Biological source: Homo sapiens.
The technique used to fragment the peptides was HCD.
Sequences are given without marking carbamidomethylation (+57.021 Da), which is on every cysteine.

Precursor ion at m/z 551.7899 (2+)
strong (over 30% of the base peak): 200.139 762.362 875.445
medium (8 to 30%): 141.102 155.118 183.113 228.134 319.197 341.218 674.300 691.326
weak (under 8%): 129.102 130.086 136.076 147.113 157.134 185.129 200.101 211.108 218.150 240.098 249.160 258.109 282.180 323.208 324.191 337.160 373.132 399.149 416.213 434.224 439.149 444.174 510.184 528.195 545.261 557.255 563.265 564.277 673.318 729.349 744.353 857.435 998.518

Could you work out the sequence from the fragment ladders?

For the precursor at m/z 551.7899 in charge state 2+, the neutral mass is 1101.565 Da.

y series read C-terminus first; origin at water plus a proton (19.018):
y1 147.113: +128.095 = K
y2 218.150: +71.037 = A
y3 319.197: +101.047 = T
y4 434.224: +115.027 = D
y5 563.265: +129.041 = E
y6 691.326: +128.061 = Q
y7 762.362: +71.036 = A
y8 875.445: +113.083 = L/I
Between the last y ion and the whole peptide (MH+): 227.13 = possibly A + R, or L/I + N, or Q + V

b series | from N-terminus | start H+ (1.007):
b2 228.134: +227.127 = possibly A + R, or L/I + N, or Q + V
b3 341.218: +113.084 = L/I

From these steps alone: {227.127}LAQEDTAK. L = Leu or Ile.

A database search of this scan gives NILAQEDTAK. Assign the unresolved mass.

Gap 227.127 -> NI (227.127)
Total: 1101.567 Da calculated, 1101.565 Da from the precursor.

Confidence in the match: 99%
Interpreted peaks:
129.10,y1-H2O
130.09,y1-NH3
147.11,y1
157.13,internal-LA-CO
185.13,internal-LA
200.10,internal-AQ
200.14,a2
211.11,b2-NH3
218.15,y2
228.13,b2
240.10,internal-QE-H2O
258.11,internal-QE
319.20,y3
323.21,b3-H2O
324.19,b3-NH3
337.16,y6-H2O++
341.22,b3
416.21,y4-H2O
434.22,y4
444.17,internal-AQED
545.26,y5-H2O
563.27,y5
673.32,y6-H2O
674.30,y6-NH3
691.33,y6
744.35,y7-H2O
762.36,y7
857.44,y8-H2O
875.45,y8